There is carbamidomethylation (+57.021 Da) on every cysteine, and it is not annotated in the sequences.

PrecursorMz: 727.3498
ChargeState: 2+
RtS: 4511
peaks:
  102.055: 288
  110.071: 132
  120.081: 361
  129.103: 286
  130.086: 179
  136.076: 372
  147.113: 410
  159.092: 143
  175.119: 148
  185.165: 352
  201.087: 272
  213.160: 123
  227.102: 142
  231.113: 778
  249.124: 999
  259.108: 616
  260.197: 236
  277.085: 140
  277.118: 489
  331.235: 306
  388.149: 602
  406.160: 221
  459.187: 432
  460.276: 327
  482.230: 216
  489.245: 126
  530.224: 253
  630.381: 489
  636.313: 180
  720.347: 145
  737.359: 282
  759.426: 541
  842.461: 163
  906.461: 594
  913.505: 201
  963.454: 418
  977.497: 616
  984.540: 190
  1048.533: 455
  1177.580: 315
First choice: EFEAAM(+15.99)EGIEALK
Reliability: 99%
PTMs: oxidation on M6
Intensity explained: 72%
Bond coverage: 10 of 12
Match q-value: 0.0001
Stretches of unproven order: E1-F2, G8-I9
Labelled peaks:
a1	102.055
immonium F	120.081
y1-H2O	129.103
y1-NH3	130.086
y1	147.113
internal EA	201.087
a2	249.124
b2-H2O	259.108
y2	260.197
internal M(+15.99)E	277.085
b2	277.118
y3	331.235
b3-H2O	388.149
b3	406.160
b4-H2O	459.187
y4	460.276
b5-H2O	530.224
y6	630.381
y7	759.426
y8-CH4SO	842.461
y8	906.461
y9	977.497
y10-CH4SO	984.540
y10	1048.533
y11	1177.580

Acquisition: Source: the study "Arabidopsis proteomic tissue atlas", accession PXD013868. The sample material stems from Arabidopsis thaliana. Recorded for this sample: strain: Columbia-0; genotype: wild type. Protease: trypsin. Instrument: Q Exactive HF (fragmentation by HCD).